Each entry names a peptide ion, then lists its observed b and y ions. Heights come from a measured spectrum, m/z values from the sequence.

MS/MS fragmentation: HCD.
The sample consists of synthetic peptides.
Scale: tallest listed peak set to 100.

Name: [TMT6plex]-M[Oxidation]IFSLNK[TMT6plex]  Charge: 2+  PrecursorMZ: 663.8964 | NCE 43
376.276	100	y1
377.206	61	b1
490.319	93	y2
603.403	53	y3
637.358	7	b3
690.435	67	y4
724.390	4	b4
837.503	54	y5
950.587	22	y6

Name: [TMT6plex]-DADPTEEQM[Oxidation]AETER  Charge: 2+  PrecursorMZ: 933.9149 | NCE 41
175.119	26	y1
304.162	6	y2
345.197	38	b1
405.209	13	y3
416.234	14	b2
531.261	100	b3
534.252	4	y4
605.289	9	y5
628.314	3	b4
729.362	7	b5
858.404	13	b6
987.447	10	b7
1115.505	5	b8
1336.568	1	y11

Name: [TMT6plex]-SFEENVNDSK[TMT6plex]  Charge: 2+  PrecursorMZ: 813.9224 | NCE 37
317.202	34	b1
376.276	22	y1
463.308	100	y2
464.271	16	b2
578.335	16	y3
593.313	34	b3
692.378	32	y4
722.356	31	b4
791.446	17	y5
836.399	47	b5
905.489	18	y6
935.467	19	b6
1034.532	13	y7
1049.510	10	b7
1163.574	10	y8
1164.537	44	b8
1251.569	5	b9
1310.643	10	y9